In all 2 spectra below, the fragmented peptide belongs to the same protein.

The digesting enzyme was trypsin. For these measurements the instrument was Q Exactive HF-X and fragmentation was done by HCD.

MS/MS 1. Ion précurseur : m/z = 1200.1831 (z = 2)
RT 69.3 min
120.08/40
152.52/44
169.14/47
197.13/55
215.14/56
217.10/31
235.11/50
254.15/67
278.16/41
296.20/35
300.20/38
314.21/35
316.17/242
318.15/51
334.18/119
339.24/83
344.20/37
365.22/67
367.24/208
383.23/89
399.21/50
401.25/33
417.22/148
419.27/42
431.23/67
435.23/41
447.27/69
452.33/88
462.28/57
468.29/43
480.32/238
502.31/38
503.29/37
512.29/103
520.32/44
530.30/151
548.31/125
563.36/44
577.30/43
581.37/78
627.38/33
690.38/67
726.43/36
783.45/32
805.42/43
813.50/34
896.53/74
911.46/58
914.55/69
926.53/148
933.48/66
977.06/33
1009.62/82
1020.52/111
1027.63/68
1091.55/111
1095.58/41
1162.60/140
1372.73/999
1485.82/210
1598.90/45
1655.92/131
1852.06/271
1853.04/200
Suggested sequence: FSVLTPVGLLPIAASGADIDALMK
Match confidence: 0.99
Other contenders: n/a
Explained peaks: 120.08 immonium F, 169.14 int(PV-CO), 197.13 int(PV), 215.14 int(LT), 217.10 b2-H2O, 235.11 b2, 254.15 int(PVG), 278.16 y2, 296.20 int(VLT-H2O), 300.20 int(SVL), 314.21 int(VLT), 316.17 b3-H2O, 334.18 b3, 367.24 int(PVGL), 401.25 int(SVLT), 419.27 a4, 447.27 b4, 462.28 y4, 480.32 int(PVGLL), 520.32 a5, 530.30 b5-H2O, 548.31 b5, 577.30 y5, 726.43 b7-H2O, 783.45 b8-H2O, 805.42 y7, 896.53 b9-H2O, 914.55 b9, 926.53 y19++, 933.48 y9, 977.06 y20++, 1009.62 b10-H2O, 1020.52 y10, 1027.63 b10, 1091.55 y11, 1162.60 y12, 1372.73 y14, 1485.82 y15, 1598.90 y16, 1655.92 y17, 1852.06 y19

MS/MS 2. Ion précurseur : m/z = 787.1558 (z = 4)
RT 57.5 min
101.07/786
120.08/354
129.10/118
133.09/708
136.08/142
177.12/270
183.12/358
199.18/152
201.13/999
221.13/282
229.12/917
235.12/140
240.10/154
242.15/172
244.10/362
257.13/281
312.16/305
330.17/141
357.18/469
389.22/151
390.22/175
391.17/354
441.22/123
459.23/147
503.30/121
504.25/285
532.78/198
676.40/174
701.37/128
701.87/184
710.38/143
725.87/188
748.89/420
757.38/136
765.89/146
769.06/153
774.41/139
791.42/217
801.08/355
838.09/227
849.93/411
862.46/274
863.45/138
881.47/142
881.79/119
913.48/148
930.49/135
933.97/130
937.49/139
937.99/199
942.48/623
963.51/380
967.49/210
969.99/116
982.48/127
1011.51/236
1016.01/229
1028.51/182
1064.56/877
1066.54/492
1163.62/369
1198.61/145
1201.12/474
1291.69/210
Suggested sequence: IDQFLQPHEVDYLQQQVTTADEMLRK
Match confidence: 0.99
Other contenders: n/a
Explained peaks: 101.07 immonium Q, 120.08 immonium F, 129.10 y1-H2O, 136.08 immonium Y, 201.13 a2, 229.12 b2, 235.12 int(PH), 242.15 int(LQ), 244.10 int(DQ), 257.13 int(QQ), 357.18 b3, 389.22 int(QFL), 391.17 int(DQF), 504.25 b4, 532.78 y9++, 676.40 y5, 701.37 y12-H2O++, 701.87 y12-NH3++, 710.38 y12++, 765.89 y13-NH3++, 774.41 y13++, 791.42 y6, 801.08 y20+++, 862.46 y7, 881.47 y22+++, 963.51 y8, 969.99 y16++, 1011.51 y25+++, 1064.56 y9, 1163.62 y10, 1201.12 y20++, 1291.69 y11

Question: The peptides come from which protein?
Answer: Glucose-6-phosphate isomerase (pgi, A0A2R8A240, Carnobacterium divergens).

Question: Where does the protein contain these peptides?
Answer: IDQFLQPHEVDYLQQQVTTADEMLRK (11-36), FSVLTPVGLLPIAASGADIDALMK (208-231).

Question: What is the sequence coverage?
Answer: A total of 50 of 448 residues (11%).